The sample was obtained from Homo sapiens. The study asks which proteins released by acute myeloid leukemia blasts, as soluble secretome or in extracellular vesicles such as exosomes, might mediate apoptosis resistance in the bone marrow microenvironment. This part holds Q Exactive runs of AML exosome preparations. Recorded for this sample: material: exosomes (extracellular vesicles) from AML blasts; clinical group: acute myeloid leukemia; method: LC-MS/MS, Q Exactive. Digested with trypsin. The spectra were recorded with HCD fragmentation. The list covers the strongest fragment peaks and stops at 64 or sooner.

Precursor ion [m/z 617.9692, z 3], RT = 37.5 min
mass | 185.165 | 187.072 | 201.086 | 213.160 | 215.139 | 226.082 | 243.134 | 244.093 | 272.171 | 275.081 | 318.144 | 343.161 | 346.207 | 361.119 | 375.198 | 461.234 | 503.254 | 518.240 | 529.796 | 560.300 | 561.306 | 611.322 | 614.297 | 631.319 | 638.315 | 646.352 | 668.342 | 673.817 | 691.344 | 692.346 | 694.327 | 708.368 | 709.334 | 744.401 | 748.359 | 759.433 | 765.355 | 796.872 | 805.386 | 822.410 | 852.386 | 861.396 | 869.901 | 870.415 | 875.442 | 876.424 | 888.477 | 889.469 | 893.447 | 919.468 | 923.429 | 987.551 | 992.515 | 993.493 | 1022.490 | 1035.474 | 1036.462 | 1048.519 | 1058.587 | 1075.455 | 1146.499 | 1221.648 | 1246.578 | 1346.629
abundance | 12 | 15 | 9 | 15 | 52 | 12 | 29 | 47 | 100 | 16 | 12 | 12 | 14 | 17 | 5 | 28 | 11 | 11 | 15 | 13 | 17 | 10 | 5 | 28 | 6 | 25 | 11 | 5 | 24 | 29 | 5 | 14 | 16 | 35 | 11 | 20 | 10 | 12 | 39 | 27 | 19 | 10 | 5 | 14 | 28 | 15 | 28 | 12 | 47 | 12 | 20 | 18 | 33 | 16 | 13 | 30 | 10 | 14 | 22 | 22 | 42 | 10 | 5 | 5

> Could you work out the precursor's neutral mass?
(m/z − 1.00728) × 3 = 1850.886 Da.

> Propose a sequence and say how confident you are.
  LENC(cam)NYAVELGKN(deam)QAK: 90%
  LENC(cam)NYAVELGKNQ(deam)AK: 5%
Positional isomers that this scan does not fully resolve.

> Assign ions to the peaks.
a2 215.139, b2 243.134, y3 346.207, y4 461.234, y10^2+ 529.796, y11^2+ 611.322, y6 646.352, y12^2+ 668.342, y13^2+ 748.359, y7 759.433, y14-NH3^2+ 796.872, y14^2+ 805.386, y15-NH3^2+ 861.396, y15^2+ 869.901, y8 888.477, y9 987.551, y10 1058.587, b9-H2O 1075.455, y11 1221.648

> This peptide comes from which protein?
Plastin-2 (LCP1, P13796), residues 457 to 472.